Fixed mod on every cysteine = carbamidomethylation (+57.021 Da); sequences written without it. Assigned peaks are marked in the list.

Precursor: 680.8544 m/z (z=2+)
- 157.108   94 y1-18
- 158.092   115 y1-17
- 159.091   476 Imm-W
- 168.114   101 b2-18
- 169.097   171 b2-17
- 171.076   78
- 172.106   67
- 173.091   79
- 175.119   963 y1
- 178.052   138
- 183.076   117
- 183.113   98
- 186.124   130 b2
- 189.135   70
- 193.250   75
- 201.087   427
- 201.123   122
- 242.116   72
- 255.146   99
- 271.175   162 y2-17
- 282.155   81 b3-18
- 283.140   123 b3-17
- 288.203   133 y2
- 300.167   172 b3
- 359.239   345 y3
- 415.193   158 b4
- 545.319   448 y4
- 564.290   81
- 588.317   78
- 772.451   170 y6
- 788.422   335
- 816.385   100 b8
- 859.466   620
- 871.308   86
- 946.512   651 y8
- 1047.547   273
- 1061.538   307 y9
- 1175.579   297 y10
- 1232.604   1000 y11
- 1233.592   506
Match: KGNN(+0.98)SSNIWALR (confidence 0.99)
Modified residues: deamidation on N4
Chemical formula: C58H93N19O19
Protein match: Beta-adducin (Add2, Q9QYB8)
Protein positions: 77-88
Species: Mus musculus

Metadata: Origin (species): Mus musculus. Digestion enzyme: trypsin. Spectra from Q Exactive, fragmentation method HCD.